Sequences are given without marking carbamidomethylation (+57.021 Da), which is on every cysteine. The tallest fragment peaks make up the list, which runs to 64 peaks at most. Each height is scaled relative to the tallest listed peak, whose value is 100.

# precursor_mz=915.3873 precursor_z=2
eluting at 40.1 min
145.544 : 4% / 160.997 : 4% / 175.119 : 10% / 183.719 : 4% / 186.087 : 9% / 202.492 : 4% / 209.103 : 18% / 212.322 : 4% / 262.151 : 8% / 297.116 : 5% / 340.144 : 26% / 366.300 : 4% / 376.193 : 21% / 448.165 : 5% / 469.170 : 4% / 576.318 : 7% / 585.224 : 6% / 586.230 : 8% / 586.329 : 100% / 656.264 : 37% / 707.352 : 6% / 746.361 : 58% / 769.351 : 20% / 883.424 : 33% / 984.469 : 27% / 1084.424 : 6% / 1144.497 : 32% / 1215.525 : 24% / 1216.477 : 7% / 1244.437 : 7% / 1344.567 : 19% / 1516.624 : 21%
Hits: {"ANQGDEACTHCPINSR": 0.99}
PTMs: only the fixed ones
Elemental formula: C70H112N26O28S2
Calculated mass: 1828.7581 Da
Bond coverage: 12 of 15
Protein's organism: Homo sapiens
Order not fixed by the main ion series: A1-N2, G4-D5, P12-I13
Peak assignments: y1 = 175.119 | y2 = 262.151 | y3 = 376.193 | y5 = 586.329 | y6 = 746.361 | y7 = 883.424 | y8 = 984.469 | y9 = 1144.497 | y10 = 1215.525 | y11 = 1344.567 | y13 = 1516.624 | b2 = 186.087 | b11 = 1244.437 | b3-NH3 = 297.116 | b5-NH3 = 469.170

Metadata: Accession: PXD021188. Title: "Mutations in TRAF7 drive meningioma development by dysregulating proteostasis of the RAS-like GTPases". Taxon: Homo sapiens. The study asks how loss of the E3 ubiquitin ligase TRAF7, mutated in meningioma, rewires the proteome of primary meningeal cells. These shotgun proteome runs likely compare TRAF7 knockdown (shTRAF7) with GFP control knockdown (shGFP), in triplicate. The proteins underwent trypsin digestion. Tandem mass spectra were obtained on Q Exactive HF.